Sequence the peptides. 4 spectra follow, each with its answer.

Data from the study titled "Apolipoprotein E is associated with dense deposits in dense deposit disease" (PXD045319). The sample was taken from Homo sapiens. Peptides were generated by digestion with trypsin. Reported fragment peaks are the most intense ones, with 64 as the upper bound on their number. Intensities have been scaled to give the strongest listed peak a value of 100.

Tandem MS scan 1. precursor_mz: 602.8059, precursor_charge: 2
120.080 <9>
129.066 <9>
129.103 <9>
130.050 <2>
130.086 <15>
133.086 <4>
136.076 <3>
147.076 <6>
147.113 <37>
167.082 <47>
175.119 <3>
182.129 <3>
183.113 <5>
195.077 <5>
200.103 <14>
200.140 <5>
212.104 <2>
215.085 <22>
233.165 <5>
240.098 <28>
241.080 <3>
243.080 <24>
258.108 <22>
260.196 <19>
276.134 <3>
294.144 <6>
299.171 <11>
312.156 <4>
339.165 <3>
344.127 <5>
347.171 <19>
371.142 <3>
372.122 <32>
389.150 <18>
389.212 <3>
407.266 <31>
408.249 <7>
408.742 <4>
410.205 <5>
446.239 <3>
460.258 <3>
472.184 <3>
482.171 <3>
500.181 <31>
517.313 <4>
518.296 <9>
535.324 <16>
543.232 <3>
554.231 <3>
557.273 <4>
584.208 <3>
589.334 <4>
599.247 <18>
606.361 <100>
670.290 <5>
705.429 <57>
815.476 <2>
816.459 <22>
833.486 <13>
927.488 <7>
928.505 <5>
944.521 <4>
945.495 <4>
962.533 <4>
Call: [-17.0265]-QMEQVAQFLK
Match confidence: 0.99
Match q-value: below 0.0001
What each peak is:
120.080 <9> [imm F]
129.066 <9> [none]
129.103 <9> [y(1)-H2O]
130.050 <2> [none]
130.086 <15> [y(1)-NH3]
133.086 <4> [none]
136.076 <3> [none]
147.076 <6> [none]
147.113 <37> [y(1)]
167.082 <47> [none]
175.119 <3> [none]
182.129 <3> [none]
183.113 <5> [none]
195.077 <5> [none]
200.103 <14> [AQ internal]
200.140 <5> [none]
212.104 <2> [none]
215.085 <22> [a(2)]
233.165 <5> [none]
240.098 <28> [EQ-H2O internal]
241.080 <3> [none]
243.080 <24> [b(2)]
258.108 <22> [EQ internal]
260.196 <19> [y(2)]
276.134 <3> [QF internal]
294.144 <6> [none]
299.171 <11> [QVA internal]
312.156 <4> [none]
339.165 <3> [none]
344.127 <5> [a(3)]
347.171 <19> [AQF internal]
371.142 <3> [none]
372.122 <32> [b(3)]
389.150 <18> [MEQ internal]
389.212 <3> [none]
407.266 <31> [y(3)]
408.249 <7> [none]
408.742 <4> [none]
410.205 <5> [none]
446.239 <3> [VAQF internal]
460.258 <3> [AQFL internal]
472.184 <3> [a(4)]
482.171 <3> [b(4)-H2O]
500.181 <31> [b(4)]
517.313 <4> [y(4)-H2O]
518.296 <9> [y(4)-NH3]
535.324 <16> [y(4)]
543.232 <3> [none]
554.231 <3> [none]
557.273 <4> [none]
584.208 <3> [none]
589.334 <4> [y(5)-NH3]
599.247 <18> [b(5)]
606.361 <100> [y(5)]
670.290 <5> [b(6)]
705.429 <57> [y(6)]
815.476 <2> [none]
816.459 <22> [y(7)-NH3]
833.486 <13> [y(7)]
927.488 <7> [none]
928.505 <5> [none]
944.521 <4> [y(8)-H2O]
945.495 <4> [none]
962.533 <4> [y(8)]

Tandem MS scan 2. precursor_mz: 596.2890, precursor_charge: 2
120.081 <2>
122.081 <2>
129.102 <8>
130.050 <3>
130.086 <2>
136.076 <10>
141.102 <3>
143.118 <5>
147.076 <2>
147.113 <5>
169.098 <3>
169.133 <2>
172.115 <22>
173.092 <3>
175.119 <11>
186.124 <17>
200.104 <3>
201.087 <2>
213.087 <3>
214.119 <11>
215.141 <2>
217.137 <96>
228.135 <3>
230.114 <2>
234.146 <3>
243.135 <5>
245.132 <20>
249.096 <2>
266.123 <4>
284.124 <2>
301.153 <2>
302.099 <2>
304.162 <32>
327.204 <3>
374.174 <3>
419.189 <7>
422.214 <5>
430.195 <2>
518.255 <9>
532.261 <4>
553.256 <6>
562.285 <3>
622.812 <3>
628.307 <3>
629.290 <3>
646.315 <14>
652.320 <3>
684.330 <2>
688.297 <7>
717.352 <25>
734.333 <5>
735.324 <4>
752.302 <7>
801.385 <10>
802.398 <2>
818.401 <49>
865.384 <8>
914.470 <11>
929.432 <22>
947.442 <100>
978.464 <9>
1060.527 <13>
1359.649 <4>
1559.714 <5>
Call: MIETAQVDER
Match confidence: 0.99
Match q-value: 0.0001
What each peak is:
120.081 <2> [none]
122.081 <2> [none]
129.102 <8> [none]
130.050 <3> [none]
130.086 <2> [none]
136.076 <10> [none]
141.102 <3> [none]
143.118 <5> [none]
147.076 <2> [none]
147.113 <5> [none]
169.098 <3> [none]
169.133 <2> [none]
172.115 <22> [none]
173.092 <3> [TA internal]
175.119 <11> [y(1)]
186.124 <17> [none]
200.104 <3> [AQ internal]
201.087 <2> [none]
213.087 <3> [none]
214.119 <11> [none]
215.141 <2> [IE-CO internal]
217.137 <96> [a(2)]
228.135 <3> [QV internal]
230.114 <2> [none]
234.146 <3> [none]
243.135 <5> [IE internal]
245.132 <20> [b(2)]
249.096 <2> [none]
266.123 <4> [none]
284.124 <2> [none]
301.153 <2> [none]
302.099 <2> [none]
304.162 <32> [y(2)]
327.204 <3> [none]
374.174 <3> [b(3)]
419.189 <7> [y(3)]
422.214 <5> [none]
430.195 <2> [ETAQ internal]
518.255 <9> [y(4)]
532.261 <4> [none]
553.256 <6> [none]
562.285 <3> [none]
622.812 <3> [none]
628.307 <3> [y(5)-H2O]
629.290 <3> [y(5)-NH3]
646.315 <14> [y(5)]
652.320 <3> [none]
684.330 <2> [none]
688.297 <7> [none]
717.352 <25> [y(6)]
734.333 <5> [none]
735.324 <4> [none]
752.302 <7> [none]
801.385 <10> [none]
802.398 <2> [none]
818.401 <49> [y(7)]
865.384 <8> [none]
914.470 <11> [none]
929.432 <22> [y(8)-H2O]
947.442 <100> [y(8)]
978.464 <9> [none]
1060.527 <13> [y(9)]
1359.649 <4> [none]
1559.714 <5> [none]

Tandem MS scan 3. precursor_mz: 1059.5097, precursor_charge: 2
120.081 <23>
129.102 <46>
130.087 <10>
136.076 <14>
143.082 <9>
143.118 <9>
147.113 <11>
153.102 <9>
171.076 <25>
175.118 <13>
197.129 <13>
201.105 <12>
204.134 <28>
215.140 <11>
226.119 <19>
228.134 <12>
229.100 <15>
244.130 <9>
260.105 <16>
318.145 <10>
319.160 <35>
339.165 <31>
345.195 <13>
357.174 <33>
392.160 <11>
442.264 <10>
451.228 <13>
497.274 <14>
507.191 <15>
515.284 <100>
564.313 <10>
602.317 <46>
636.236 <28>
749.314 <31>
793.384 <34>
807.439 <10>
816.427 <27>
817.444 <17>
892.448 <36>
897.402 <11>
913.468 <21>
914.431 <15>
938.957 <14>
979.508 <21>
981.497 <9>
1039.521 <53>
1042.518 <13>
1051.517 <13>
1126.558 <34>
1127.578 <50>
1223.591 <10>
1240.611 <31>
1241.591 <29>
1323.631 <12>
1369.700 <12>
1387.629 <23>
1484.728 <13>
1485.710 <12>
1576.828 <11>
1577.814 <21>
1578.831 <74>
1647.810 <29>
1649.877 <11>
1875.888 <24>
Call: DKPMYDEIFYTLSPVDGK
Match confidence: 0.90
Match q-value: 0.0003
What each peak is:
120.081 <23> [imm F]
129.102 <46> [y(1)-H2O]
130.087 <10> [y(1)-NH3]
136.076 <14> [imm Y]
143.082 <9> [none]
143.118 <9> [none]
147.113 <11> [y(1)]
153.102 <9> [none]
171.076 <25> [none]
175.118 <13> [none]
197.129 <13> [none]
201.105 <12> [none]
204.134 <28> [y(2)]
215.140 <11> [none]
226.119 <19> [b(2)-H2O]
228.134 <12> [none]
229.100 <15> [none]
244.130 <9> [b(2)]
260.105 <16> [none]
318.145 <10> [none]
319.160 <35> [y(3)]
339.165 <31> [none]
345.195 <13> [none]
357.174 <33> [none]
392.160 <11> [none]
442.264 <10> [none]
451.228 <13> [none]
497.274 <14> [y(5)-H2O]
507.191 <15> [PMYD internal]
515.284 <100> [y(5)]
564.313 <10> [none]
602.317 <46> [y(6)]
636.236 <28> [PMYDE internal]
749.314 <31> [PMYDEI internal]
793.384 <34> [none]
807.439 <10> [none]
816.427 <27> [none]
817.444 <17> [none]
892.448 <36> [none]
897.402 <11> [none]
913.468 <21> [none]
914.431 <15> [none]
938.957 <14> [none]
979.508 <21> [y(9)]
981.497 <9> [none]
1039.521 <53> [none]
1042.518 <13> [none]
1051.517 <13> [none]
1126.558 <34> [y(10)]
1127.578 <50> [none]
1223.591 <10> [none]
1240.611 <31> [none]
1241.591 <29> [none]
1323.631 <12> [none]
1369.700 <12> [none]
1387.629 <23> [none]
1484.728 <13> [none]
1485.710 <12> [none]
1576.828 <11> [none]
1577.814 <21> [none]
1578.831 <74> [none]
1647.810 <29> [none]
1649.877 <11> [none]
1875.888 <24> [none]

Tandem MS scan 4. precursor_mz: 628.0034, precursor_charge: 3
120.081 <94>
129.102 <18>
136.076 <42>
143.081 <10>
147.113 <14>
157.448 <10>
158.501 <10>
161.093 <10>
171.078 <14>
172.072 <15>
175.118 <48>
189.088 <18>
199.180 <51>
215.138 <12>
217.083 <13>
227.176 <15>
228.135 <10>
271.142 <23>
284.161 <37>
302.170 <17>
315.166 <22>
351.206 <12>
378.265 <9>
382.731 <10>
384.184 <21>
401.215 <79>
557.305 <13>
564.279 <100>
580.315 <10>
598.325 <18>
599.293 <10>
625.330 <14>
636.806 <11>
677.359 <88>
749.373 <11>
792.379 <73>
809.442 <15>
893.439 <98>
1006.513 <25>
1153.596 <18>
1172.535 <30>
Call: STLINSLFLTDLYPER
Match confidence: 0.99
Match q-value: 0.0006
What each peak is:
120.081 <94> [imm F]
129.102 <18> [none]
136.076 <42> [imm Y]
143.081 <10> [none]
147.113 <14> [none]
157.448 <10> [none]
158.501 <10> [none]
161.093 <10> [a(2)]
171.078 <14> [b(2)-H2O]
172.072 <15> [none]
175.118 <48> [y(1)]
189.088 <18> [b(2)]
199.180 <51> [LI-CO internal]
215.138 <12> [TL internal]
217.083 <13> [TD internal]
227.176 <15> [LI internal]
228.135 <10> [IN internal]
271.142 <23> [none]
284.161 <37> [b(3)-H2O]
302.170 <17> [b(3)]
315.166 <22> [INS internal]
351.206 <12> [none]
378.265 <9> [none]
382.731 <10> [none]
384.184 <21> [y(3)-NH3]
401.215 <79> [y(3)]
557.305 <13> [none]
564.279 <100> [y(4)]
580.315 <10> [none]
598.325 <18> [b(6)-H2O]
599.293 <10> [b(6)-NH3]
625.330 <14> [y(10)-NH3²⁺]
636.806 <11> [none]
677.359 <88> [y(5)]
749.373 <11> [none]
792.379 <73> [y(6)]
809.442 <15> [none]
893.439 <98> [y(7)]
1006.513 <25> [y(8)]
1153.596 <18> [y(9)]
1172.535 <30> [none]